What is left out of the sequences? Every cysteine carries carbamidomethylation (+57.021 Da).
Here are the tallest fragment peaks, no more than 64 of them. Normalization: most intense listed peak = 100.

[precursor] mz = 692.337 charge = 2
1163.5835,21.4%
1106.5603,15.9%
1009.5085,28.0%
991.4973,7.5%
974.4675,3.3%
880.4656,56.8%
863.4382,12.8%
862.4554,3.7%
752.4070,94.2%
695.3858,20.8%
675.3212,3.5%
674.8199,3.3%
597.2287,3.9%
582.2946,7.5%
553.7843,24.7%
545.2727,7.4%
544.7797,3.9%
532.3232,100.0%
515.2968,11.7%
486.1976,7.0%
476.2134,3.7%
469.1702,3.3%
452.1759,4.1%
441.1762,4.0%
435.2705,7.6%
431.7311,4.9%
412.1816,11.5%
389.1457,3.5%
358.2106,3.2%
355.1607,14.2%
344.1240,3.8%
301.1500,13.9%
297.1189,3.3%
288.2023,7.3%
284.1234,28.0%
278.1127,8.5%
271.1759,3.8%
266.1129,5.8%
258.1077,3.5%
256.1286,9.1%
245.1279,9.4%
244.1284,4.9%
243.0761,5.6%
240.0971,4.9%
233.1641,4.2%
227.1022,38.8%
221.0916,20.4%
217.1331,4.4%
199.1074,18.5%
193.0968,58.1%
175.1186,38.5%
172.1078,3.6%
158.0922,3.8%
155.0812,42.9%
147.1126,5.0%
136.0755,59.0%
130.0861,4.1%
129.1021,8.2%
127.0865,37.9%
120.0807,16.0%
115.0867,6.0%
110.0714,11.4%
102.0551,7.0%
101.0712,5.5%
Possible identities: {"GYGPEQGYPFLR": 0.99}
Modified residues: none | Elemental formula: C65H90N16O18 | Explained intensity: 88% | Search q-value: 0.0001 | Source protein: LL-diaminopimelate aminotransferase (dapL, O26158) | Protein positions: 71-82 | Order not fixed by the main ion series: G1-Y2
Interpreted peaks: 101.0712: immonium Q, 102.0551: immonium E, 120.0807: immonium F, 127.0865: internal-GP-CO, 136.0755: immonium Y, 155.0812: internal-GP, 158.0922: y1-NH3, 175.1186: y1, 193.0968: a2, 199.1074: internal-PE-CO, 217.1331: internal-PF-CO, 221.0916: b2, 227.1022: internal-PE, 240.0971: internal-EQ-H2O, 245.1279: internal-PF, 258.1077: internal-EQ, 266.1129: internal-GPE-H2O, 271.1759: y2-NH3, 278.1127: b3, 284.1234: internal-GPE, 288.2023: y2, 355.1607: internal-PEQ, 358.2106: internal-PFL, 412.1816: internal-GPEQ, 435.2705: y3, 486.1976: b5-H2O, 515.2968: y4-NH3, 532.3232: y4, 544.7797: y9-H2O²⁺, 545.2727: y9-NH3²⁺, 553.7843: y9²⁺, 582.2946: y10²⁺, 695.3858: y5, 752.4070: y6, 863.4382: y7-NH3, 880.4656: y7, 991.4973: y8-H2O, 1009.5085: y8, 1106.5603: y9, 1163.5835: y10

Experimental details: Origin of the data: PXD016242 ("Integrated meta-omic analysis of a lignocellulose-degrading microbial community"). Conditions of this sample: organism: SEM1b microbial consortium (Ruminiclostridium thermocellum, Coprothermobacter proteolyticus, Methanothermobacter thermautotrophicus and others); material: cells from culture; medium: spruce cellulose medium; time: 18 h. Digestion of the proteins employed trypsin. Mass spectrometer: Q Exactive. Fragmentation method: HCD.